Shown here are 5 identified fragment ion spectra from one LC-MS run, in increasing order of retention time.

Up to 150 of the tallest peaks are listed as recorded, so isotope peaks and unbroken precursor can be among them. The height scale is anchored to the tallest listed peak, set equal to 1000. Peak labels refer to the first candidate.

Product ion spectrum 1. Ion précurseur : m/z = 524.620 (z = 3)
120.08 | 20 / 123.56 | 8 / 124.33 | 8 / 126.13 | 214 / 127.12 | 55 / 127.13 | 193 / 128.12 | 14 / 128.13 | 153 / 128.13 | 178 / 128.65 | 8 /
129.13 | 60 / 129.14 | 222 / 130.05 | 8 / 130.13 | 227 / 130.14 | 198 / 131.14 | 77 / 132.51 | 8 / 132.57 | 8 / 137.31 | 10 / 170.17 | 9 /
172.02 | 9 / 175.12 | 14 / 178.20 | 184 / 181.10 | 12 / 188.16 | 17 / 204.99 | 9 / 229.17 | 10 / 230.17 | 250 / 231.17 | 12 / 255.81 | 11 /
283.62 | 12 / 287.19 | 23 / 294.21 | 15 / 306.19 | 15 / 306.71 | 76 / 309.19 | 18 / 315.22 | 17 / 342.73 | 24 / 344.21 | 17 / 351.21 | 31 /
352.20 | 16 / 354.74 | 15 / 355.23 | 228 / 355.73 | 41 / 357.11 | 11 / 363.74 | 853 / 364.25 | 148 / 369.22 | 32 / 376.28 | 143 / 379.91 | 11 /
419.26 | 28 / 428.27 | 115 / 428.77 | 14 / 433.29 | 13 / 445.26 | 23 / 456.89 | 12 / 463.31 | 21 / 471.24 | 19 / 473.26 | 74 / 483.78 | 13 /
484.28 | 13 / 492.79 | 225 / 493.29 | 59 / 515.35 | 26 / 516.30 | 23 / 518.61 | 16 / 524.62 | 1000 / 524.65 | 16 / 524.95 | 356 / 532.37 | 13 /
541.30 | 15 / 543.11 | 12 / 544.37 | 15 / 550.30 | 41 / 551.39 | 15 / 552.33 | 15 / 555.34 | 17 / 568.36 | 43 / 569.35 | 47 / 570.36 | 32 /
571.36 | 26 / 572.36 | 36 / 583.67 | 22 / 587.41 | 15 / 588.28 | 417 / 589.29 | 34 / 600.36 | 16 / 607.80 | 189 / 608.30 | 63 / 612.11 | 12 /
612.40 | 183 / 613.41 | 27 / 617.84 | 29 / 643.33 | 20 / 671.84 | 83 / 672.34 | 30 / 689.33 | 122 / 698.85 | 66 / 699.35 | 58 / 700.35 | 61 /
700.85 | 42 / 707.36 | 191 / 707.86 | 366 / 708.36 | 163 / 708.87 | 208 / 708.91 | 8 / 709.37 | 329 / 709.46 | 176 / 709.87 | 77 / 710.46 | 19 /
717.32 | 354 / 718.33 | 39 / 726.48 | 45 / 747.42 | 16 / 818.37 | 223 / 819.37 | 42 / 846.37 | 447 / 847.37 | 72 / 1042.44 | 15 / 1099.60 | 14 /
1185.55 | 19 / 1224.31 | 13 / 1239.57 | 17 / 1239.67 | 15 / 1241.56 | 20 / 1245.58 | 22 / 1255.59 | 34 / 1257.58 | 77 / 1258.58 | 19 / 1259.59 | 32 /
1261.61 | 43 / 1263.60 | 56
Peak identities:
| m/z | ion |
|---|---|
| 376.28 | y1 |
| 532.37 | y2 |
| 315.22 | y3++ |
| 726.48 | y4 |
| 363.74 | y4++ |
| 428.27 | y5++ |
| 492.79 | y6++ |
| 1099.60 | y7 |
| 550.30 | y7++ |
| 643.33 | y9++ |
| 287.19 | b1 |
| 344.21 | b2 |
| 473.26 | b3 |
| 588.28 | b4 |
| 717.32 | b5 |
| 846.37 | b6 |
| 515.35 | y2-NH3 |
| 612.40 | y3-NH3 |
| 306.71 | y3-NH3++ |
| 709.46 | y4-NH3 |
| 355.23 | y4-NH3++ |
| 419.26 | y5-H2O++ |
| 483.78 | y6-H2O++ |
| 541.30 | y7-H2O++ |
| 445.26 | a3 |
| 689.33 | a5 |
| 818.37 | a6 |
| 518.61 | prec-H2O+++ |
| 524.62 | prec+++ |
| 351.21 | int(PPR) |
| 230.17 | tag ion |
| 126.13 | reporter ion |
| 127.12 | reporter ion |
| 127.13 | reporter ion |
| 128.12 | reporter ion |
| 128.13 | reporter ion |
| 128.13 | reporter ion |
| 129.13 | reporter ion |
| 129.14 | reporter ion |
| 130.13 | reporter ion |
| 130.14 | reporter ion |
| 131.14 | reporter ion |
| 231.17 | tag ion M+1 |
| 355.73 | y4-NH3++ M+1 |
| 364.25 | y4++ M+1 |
| 428.77 | y5++ M+1 |
| 484.28 | y6-H2O++ M+1 |
| 493.29 | y6++ M+1 |
| 524.95 | prec+++ M+1 |
| 589.29 | b4 M+1 |
| 613.41 | y3-NH3 M+1 |
| 710.46 | y4-NH3 M+1 |
| 718.33 | b5 M+1 |
| 819.37 | a6 M+1 |
| 847.37 | b6 M+1 |
Candidates:
- [+229.1629]-GGEDEEPPRK[+229.1629], secure

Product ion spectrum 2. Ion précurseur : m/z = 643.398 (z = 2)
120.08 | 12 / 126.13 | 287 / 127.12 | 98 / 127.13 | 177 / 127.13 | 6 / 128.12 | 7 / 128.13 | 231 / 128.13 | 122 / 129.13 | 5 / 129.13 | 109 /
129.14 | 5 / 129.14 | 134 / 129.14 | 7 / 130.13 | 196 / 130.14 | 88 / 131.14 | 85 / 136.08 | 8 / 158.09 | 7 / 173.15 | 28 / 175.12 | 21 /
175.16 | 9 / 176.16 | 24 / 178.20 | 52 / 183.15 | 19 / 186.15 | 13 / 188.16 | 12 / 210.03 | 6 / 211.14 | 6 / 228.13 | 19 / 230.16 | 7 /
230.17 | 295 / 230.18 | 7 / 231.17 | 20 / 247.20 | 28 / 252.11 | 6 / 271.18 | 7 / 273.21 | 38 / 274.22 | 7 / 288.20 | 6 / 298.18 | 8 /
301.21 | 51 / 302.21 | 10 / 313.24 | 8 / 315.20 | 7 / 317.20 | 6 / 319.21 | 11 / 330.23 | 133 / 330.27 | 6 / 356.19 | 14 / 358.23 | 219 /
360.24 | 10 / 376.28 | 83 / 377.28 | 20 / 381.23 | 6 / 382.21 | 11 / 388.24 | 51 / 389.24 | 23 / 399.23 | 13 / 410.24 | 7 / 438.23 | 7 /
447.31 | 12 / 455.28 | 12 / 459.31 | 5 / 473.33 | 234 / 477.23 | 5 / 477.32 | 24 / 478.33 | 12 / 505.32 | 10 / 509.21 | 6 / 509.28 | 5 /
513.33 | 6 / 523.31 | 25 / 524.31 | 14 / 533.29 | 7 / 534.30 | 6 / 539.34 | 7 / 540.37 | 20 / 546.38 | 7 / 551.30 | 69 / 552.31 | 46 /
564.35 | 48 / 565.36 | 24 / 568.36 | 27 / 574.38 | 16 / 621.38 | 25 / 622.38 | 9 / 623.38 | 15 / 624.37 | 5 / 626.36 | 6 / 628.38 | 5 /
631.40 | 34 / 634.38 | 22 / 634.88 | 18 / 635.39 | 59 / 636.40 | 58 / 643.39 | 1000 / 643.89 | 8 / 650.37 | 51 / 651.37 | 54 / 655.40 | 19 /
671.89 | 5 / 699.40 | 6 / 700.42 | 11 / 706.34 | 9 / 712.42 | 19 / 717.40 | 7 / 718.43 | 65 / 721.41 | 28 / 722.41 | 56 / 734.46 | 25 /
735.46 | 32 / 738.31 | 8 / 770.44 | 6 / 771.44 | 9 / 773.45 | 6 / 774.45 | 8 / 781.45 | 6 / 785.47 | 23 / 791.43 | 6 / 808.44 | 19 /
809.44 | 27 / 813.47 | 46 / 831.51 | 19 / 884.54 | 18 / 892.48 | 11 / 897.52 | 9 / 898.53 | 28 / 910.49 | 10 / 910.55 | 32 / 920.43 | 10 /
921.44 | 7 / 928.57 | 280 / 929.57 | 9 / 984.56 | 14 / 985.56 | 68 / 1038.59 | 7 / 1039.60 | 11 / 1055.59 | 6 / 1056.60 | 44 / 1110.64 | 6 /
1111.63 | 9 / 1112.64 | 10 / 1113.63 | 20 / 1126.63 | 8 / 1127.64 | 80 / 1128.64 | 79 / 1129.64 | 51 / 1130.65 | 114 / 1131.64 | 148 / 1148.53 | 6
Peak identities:
| m/z | ion |
|---|---|
| 376.28 | y1 |
| 473.33 | y2 |
| 574.38 | y3 |
| 631.40 | y4 |
| 718.43 | y5 |
| 831.51 | y6 |
| 928.57 | y7 |
| 358.23 | b1 |
| 455.28 | b2 |
| 568.36 | b3 |
| 655.40 | b4 |
| 712.42 | b5 |
| 813.47 | b6 |
| 700.42 | y5-H2O |
| 910.55 | y7-H2O |
| 330.23 | a1 |
| 540.37 | a3 |
| 785.47 | a6 |
| 298.18 | int(PLS) |
| 230.17 | tag ion |
| 126.13 | reporter ion |
| 127.12 | reporter ion |
| 127.13 | reporter ion |
| 127.13 | reporter ion |
| 128.12 | reporter ion |
| 128.13 | reporter ion |
| 128.13 | reporter ion |
| 129.13 | reporter ion |
| 129.13 | reporter ion |
| 129.14 | reporter ion |
| 129.14 | reporter ion |
| 129.14 | reporter ion |
| 130.13 | reporter ion |
| 130.14 | reporter ion |
| 131.14 | reporter ion |
| 231.17 | tag ion M+1 |
| 377.28 | y1 M+1 |
| 929.57 | y7 M+1 |
Candidates:
- [+229.1629]-QPLSGTPK[+229.1629], secure
Probably co-isolated: [+229.1629]-ASYVASTK[+229.1629], 2+, precursor 642.88. Ions: b2 388.24, y2 477.32, b3 551.30, y3 564.35, y4 635.39, b4 650.37, b5 721.41, y5 734.46, b6 808.44, y6 897.52, y7 984.56

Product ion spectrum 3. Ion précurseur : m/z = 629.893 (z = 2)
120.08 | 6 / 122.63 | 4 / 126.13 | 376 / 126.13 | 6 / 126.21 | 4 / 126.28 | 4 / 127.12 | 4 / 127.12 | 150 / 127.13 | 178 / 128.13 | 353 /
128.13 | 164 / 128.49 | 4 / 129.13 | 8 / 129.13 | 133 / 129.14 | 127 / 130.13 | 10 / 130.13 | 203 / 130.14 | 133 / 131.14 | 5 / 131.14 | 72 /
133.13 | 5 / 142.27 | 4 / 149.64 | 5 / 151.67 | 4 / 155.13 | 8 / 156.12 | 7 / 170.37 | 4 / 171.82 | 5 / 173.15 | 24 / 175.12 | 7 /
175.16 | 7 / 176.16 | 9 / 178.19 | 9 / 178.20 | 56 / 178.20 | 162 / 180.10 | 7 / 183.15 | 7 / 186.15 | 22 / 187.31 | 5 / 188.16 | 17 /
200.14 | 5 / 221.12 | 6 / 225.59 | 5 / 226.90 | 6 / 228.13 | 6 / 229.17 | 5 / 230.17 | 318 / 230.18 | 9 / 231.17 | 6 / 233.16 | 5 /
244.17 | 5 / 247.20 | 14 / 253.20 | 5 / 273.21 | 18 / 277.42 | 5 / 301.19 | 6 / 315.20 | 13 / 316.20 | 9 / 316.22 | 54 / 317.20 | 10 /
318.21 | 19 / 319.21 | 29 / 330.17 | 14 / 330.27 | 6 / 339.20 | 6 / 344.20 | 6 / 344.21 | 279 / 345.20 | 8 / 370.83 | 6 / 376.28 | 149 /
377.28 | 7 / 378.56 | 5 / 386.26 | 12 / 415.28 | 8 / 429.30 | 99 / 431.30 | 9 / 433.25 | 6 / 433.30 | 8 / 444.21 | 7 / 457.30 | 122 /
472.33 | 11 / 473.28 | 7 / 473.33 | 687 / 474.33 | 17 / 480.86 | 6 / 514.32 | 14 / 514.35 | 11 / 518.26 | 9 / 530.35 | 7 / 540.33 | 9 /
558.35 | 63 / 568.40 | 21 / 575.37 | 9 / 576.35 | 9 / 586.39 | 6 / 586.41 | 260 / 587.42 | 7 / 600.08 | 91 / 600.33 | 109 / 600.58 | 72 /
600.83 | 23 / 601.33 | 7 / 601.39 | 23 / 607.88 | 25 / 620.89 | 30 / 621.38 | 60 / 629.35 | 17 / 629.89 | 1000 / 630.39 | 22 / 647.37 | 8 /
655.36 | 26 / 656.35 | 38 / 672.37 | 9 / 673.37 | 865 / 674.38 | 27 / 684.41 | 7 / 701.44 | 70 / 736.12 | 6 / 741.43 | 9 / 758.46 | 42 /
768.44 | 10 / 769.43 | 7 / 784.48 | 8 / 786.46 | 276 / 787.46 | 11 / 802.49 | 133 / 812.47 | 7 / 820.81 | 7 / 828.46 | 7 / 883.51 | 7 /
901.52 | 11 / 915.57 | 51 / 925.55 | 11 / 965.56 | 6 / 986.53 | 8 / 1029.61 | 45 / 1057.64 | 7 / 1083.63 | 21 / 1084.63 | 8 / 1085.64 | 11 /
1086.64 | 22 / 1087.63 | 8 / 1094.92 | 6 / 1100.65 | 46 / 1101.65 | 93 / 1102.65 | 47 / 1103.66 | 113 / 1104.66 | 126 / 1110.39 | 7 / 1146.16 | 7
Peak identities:
| m/z | ion |
|---|---|
| 376.28 | y1 |
| 473.33 | y2 |
| 586.41 | y3 |
| 701.44 | y4 |
| 802.49 | y5 |
| 915.57 | y6 |
| 344.21 | b1 |
| 457.30 | b2 |
| 558.35 | b3 |
| 673.37 | b4 |
| 786.46 | b5 |
| 883.51 | b6 |
| 568.40 | y3-H2O |
| 684.41 | y4-NH3 |
| 784.48 | y5-H2O |
| 540.33 | b3-H2O |
| 655.36 | b4-H2O |
| 656.35 | b4-NH3 |
| 768.44 | b5-H2O |
| 769.43 | b5-NH3 |
| 316.22 | a1 |
| 429.30 | a2 |
| 530.35 | a3 |
| 758.46 | a5 |
| 620.89 | prec-H2O++ |
| 621.38 | prec-NH3++ |
| 629.89 | prec++ |
| 330.17 | int(ITD) |
| 230.17 | tag ion |
| 126.13 | reporter ion |
| 126.13 | reporter ion |
| 127.12 | reporter ion |
| 127.12 | reporter ion |
| 127.13 | reporter ion |
| 128.13 | reporter ion |
| 128.13 | reporter ion |
| 129.13 | reporter ion |
| 129.13 | reporter ion |
| 129.14 | reporter ion |
| 130.13 | reporter ion |
| 130.13 | reporter ion |
| 130.14 | reporter ion |
| 131.14 | reporter ion |
| 131.14 | reporter ion |
| 231.17 | tag ion M+1 |
| 377.28 | y1 M+1 |
| 474.33 | y2 M+1 |
| 587.42 | y3 M+1 |
| 630.39 | prec++ M+1 |
| 674.38 | b4 M+1 |
| 787.46 | b5 M+1 |
Candidates:
- [+229.1629]-NITDIPK[+229.1629], secure

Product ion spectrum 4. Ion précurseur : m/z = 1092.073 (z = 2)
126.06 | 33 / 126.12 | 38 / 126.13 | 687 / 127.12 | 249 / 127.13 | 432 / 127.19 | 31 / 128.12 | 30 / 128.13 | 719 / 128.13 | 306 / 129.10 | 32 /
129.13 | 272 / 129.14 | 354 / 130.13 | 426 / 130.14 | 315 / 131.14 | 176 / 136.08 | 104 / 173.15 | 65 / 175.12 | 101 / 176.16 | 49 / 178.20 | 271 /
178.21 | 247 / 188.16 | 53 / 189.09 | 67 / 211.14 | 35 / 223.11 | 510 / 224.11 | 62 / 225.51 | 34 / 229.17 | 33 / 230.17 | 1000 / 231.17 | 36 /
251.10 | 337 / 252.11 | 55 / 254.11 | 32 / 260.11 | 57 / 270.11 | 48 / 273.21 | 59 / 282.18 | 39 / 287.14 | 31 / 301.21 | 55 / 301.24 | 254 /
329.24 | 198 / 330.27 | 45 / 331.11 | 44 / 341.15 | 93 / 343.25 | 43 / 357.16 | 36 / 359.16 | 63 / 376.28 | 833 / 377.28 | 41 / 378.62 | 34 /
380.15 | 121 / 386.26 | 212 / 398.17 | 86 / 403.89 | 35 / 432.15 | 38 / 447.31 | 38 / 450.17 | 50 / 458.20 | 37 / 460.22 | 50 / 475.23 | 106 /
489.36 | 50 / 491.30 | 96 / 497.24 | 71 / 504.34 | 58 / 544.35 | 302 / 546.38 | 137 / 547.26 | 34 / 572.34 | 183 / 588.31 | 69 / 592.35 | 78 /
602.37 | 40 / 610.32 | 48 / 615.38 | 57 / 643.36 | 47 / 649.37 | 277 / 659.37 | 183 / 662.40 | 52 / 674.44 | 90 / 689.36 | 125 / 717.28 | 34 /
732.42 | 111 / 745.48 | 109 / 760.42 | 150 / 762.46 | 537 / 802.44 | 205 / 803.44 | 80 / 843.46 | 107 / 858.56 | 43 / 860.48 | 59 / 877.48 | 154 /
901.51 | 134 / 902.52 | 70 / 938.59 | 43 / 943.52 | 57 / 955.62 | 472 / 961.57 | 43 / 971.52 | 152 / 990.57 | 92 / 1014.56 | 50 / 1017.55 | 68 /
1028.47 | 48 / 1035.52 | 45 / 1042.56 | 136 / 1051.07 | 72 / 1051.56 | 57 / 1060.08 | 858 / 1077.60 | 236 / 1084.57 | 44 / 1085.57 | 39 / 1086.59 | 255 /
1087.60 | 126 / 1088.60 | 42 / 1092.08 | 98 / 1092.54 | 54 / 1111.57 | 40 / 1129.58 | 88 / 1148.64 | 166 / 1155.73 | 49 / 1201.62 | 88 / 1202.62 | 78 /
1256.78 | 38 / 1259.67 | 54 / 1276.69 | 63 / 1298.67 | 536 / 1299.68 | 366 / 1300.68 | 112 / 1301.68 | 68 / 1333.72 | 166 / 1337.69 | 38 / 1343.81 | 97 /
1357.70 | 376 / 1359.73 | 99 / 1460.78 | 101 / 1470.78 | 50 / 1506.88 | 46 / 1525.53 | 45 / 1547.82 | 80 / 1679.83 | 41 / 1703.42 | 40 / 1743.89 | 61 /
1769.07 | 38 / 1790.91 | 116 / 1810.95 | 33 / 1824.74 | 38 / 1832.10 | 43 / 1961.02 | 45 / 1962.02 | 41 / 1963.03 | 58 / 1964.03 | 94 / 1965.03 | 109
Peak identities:
| m/z | ion |
|---|---|
| 376.28 | y1 |
| 491.30 | y2 |
| 592.35 | y3 |
| 649.37 | y4 |
| 762.46 | y5 |
| 877.48 | y6 |
| 990.57 | y7 |
| 1077.60 | y8 |
| 1148.64 | y9 |
| 1276.69 | y10 |
| 329.24 | b1 |
| 386.26 | b2 |
| 572.34 | b3 |
| 659.37 | b4 |
| 760.42 | b5 |
| 1035.52 | b7 |
| 1259.67 | y10-NH3 |
| 1359.73 | y11-CH4SO |
| 1460.78 | y12-CH4SO |
| 1547.82 | y13-CH4SO |
| 1790.91 | y15-CH4SO |
| 843.46 | b6-CH4SO |
| 971.52 | b7-CH4SO |
| 1042.56 | b8-CH4SO |
| 1129.58 | b9-CH4SO |
| 1357.70 | b11-CH4SO |
| 1470.78 | b12-CH4SO |
| 1743.89 | b15-CH4SO |
| 301.24 | a1 |
| 544.35 | a3 |
| 732.42 | a5 |
| 1060.08 | prec-CH4SO++ |
| 1092.08 | prec++ |
| 287.14 | int(QAS) |
| 230.17 | tag ion |
| 126.12 | reporter ion |
| 126.13 | reporter ion |
| 127.12 | reporter ion |
| 127.13 | reporter ion |
| 128.12 | reporter ion |
| 128.13 | reporter ion |
| 128.13 | reporter ion |
| 129.13 | reporter ion |
| 129.14 | reporter ion |
| 130.13 | reporter ion |
| 130.14 | reporter ion |
| 131.14 | reporter ion |
| 231.17 | tag ion M+1 |
| 377.28 | y1 M+1 |
Candidates:
- [+229.1629]-VGWSTM[+15.9949]QASLDLGTDK[+229.1629], secure

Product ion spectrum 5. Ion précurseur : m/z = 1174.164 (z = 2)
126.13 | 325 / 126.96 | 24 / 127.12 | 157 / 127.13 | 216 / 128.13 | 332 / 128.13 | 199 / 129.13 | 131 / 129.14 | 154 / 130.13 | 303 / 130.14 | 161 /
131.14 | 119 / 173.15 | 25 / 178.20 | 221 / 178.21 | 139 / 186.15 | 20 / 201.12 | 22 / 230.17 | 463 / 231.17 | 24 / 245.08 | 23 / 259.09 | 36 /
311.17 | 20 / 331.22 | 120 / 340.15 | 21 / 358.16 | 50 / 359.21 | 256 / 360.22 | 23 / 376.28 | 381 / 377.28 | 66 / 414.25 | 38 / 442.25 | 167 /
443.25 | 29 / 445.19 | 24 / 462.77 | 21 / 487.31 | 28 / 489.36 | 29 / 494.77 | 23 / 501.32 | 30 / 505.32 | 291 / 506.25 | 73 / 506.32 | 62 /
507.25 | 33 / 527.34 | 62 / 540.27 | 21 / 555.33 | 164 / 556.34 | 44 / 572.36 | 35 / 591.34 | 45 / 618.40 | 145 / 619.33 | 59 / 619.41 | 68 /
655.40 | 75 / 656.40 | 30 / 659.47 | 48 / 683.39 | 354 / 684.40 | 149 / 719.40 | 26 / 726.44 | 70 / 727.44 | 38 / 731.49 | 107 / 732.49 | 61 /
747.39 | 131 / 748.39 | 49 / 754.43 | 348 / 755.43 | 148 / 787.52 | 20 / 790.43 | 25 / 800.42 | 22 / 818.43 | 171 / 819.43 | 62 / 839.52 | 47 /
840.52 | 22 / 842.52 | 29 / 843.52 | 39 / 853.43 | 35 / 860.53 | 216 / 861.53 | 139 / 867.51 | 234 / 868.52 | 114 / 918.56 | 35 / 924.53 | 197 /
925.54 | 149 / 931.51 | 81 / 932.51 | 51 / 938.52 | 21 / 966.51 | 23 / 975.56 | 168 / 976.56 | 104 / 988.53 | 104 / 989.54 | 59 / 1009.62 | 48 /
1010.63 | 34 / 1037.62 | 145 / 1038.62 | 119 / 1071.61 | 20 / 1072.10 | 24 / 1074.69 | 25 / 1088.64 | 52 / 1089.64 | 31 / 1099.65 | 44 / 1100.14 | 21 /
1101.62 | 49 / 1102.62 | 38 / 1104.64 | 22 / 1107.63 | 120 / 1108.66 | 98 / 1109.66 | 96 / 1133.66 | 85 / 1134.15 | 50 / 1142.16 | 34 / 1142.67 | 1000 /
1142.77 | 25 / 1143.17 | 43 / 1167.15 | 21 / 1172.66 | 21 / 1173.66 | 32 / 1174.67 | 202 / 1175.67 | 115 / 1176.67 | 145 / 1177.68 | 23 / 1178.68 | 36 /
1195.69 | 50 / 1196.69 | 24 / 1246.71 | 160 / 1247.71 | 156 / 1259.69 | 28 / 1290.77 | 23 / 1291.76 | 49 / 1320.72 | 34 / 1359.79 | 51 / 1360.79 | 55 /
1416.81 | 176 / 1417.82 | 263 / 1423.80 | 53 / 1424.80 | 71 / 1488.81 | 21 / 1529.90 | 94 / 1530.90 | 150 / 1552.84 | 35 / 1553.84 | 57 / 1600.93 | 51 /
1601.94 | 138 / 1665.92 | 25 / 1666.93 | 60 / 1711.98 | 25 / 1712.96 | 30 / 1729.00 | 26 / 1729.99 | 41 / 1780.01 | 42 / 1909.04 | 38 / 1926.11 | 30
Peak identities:
| m/z | ion |
|---|---|
| 376.28 | y1 |
| 505.32 | y2 |
| 618.40 | y3 |
| 731.49 | y4 |
| 860.53 | y5 |
| 975.56 | y6 |
| 1088.64 | y7 |
| 1246.71 | y9 |
| 1359.79 | y10 |
| 1416.81 | y11 |
| 1529.90 | y12 |
| 1600.93 | y13 |
| 1729.00 | y14 |
| 359.21 | b1 |
| 506.25 | b2 |
| 619.33 | b3 |
| 747.39 | b4 |
| 818.43 | b5 |
| 931.51 | b6 |
| 988.53 | b7 |
| 1101.62 | b8 |
| 1259.69 | b10 |
| 487.31 | y2-H2O |
| 842.52 | y5-H2O |
| 1071.61 | y7-NH3 |
| 1711.98 | y14-NH3 |
| 442.25 | b2-CH4SO |
| 555.33 | b3-CH4SO |
| 683.39 | b4-CH4SO |
| 754.43 | b5-CH4SO |
| 800.42 | b5-H2O |
| 867.51 | b6-CH4SO |
| 924.53 | b7-CH4SO |
| 1037.62 | b8-CH4SO |
| 1108.66 | b9-CH4SO |
| 1195.69 | b10-CH4SO |
| 1423.80 | b12-CH4SO |
| 1552.84 | b13-CH4SO |
| 1665.92 | b14-CH4SO |
| 331.22 | a1 |
| 591.34 | a3 |
| 719.40 | a4 |
| 790.43 | a5 |
| 1142.16 | prec-CH4SO++ |
| 340.15 | int(IDE-H2O) |
| 358.16 | int(IDE) |
| 445.19 | int(SIDE) |
| 230.17 | tag ion |
| 126.13 | reporter ion |
| 127.12 | reporter ion |
| 127.13 | reporter ion |
| 128.13 | reporter ion |
| 128.13 | reporter ion |
| 129.13 | reporter ion |
| 129.14 | reporter ion |
| 130.13 | reporter ion |
| 130.14 | reporter ion |
| 131.14 | reporter ion |
| 231.17 | tag ion M+1 |
| 360.22 | b1 M+1 |
| 377.28 | y1 M+1 |
| 443.25 | b2-CH4SO M+1 |
| 506.32 | y2 M+1 |
| 507.25 | b2 M+1 |
| 556.34 | b3-CH4SO M+1 |
| 619.41 | y3 M+1 |
| 684.40 | b4-CH4SO M+1 |
| 732.49 | y4 M+1 |
| 748.39 | b4 M+1 |
| 755.43 | b5-CH4SO M+1 |
| 819.43 | b5 M+1 |
| 861.53 | y5 M+1 |
| 868.52 | b6-CH4SO M+1 |
| 925.54 | b7-CH4SO M+1 |
| 932.51 | b6 M+1 |
| 976.56 | y6 M+1 |
| 989.54 | b7 M+1 |
| 1038.62 | b8-CH4SO M+1 |
| 1089.64 | y7 M+1 |
| 1102.62 | b8 M+1 |
| 1109.66 | b9-CH4SO M+1 |
| 1196.69 | b10-CH4SO M+1 |
| 1247.71 | y9 M+1 |
| 1360.79 | y10 M+1 |
| 1417.82 | y11 M+1 |
| 1424.80 | b12-CH4SO M+1 |
| 1530.90 | y12 M+1 |
| 1553.84 | b13-CH4SO M+1 |
| 1729.99 | y14 M+1 |
Candidates:
- [+229.1629]-EM[+15.9949]LQALGLASIDELIEK[+229.1629], secure

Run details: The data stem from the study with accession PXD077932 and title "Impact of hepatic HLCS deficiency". In terms of species, the sample is from Mus musculus. Sample conditions: run type: fraction series; material: liver; genotype: Hlcs floxed; time: 24 h fasted; tmt mix: eGFP-injected control and iCre-injected Hlcs liver knockout; fraction: 6. The enzyme used for digestion was trypsin. The instrument was Orbitrap Fusion Lumos, and the fragmentation method was HCD.